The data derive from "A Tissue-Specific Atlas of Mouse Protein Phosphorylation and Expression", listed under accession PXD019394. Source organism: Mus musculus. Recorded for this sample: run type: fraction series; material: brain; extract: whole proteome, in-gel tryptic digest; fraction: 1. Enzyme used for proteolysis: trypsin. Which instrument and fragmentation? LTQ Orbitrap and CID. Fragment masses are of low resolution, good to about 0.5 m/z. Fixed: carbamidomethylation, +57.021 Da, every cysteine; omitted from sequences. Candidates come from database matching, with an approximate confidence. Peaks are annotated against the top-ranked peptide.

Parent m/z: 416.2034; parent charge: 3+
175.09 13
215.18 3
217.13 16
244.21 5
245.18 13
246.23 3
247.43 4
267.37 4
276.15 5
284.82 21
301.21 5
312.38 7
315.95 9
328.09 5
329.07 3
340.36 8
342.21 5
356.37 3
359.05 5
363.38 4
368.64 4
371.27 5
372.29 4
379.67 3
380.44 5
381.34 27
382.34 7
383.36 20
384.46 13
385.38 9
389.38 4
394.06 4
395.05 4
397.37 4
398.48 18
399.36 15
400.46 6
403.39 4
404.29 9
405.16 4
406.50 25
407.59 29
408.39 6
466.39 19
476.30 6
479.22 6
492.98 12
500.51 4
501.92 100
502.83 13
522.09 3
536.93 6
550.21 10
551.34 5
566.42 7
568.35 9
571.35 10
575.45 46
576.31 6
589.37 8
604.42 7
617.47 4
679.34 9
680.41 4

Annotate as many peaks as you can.
y1 at 175.09; a2 at 217.13; b2 at 245.18; y5++ at 284.82; y3 at 383.36; y8++ at 466.39; b4 at 479.22; y9++ at 501.92; b5 at 550.21; b5 iso1 at 551.34; y5 at 568.35; y10++ at 575.45; b6 at 679.34; b6 iso1 at 680.41

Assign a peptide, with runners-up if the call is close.
PFAYAEGQAHR, probability 0.99

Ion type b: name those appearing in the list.
b2, b4, b5 and b6.